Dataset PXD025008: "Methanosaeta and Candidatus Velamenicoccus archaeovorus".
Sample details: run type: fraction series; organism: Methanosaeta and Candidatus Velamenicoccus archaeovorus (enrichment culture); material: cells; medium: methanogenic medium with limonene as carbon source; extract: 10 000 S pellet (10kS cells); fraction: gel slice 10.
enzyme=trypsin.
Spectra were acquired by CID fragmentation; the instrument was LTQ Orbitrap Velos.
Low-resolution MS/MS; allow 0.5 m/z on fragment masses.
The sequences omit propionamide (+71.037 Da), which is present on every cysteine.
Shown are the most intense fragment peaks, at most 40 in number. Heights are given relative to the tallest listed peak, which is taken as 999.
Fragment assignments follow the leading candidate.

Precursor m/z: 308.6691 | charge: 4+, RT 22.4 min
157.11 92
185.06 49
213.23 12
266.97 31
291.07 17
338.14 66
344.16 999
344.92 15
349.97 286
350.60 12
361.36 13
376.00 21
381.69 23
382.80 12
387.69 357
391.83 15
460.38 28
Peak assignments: 460.38 = y7^2 | 349.97 = y8^3 +Q | 387.69 = y9^3 +L | 185.06 = b2 +AL | 157.11 = a2 or y1-H2O
Putative peptide: ALQHEIDHLR
Conf.: confident, 99%
Modifications: none; Elemental formula: C53H86N18O16; Precursor error: +0.3 ppm; Explained intensity: 40%; Bonds covered: 3 of 9; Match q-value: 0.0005; Neutral mass: 1230.647 Da; Residues the ladder does not order: H4-R10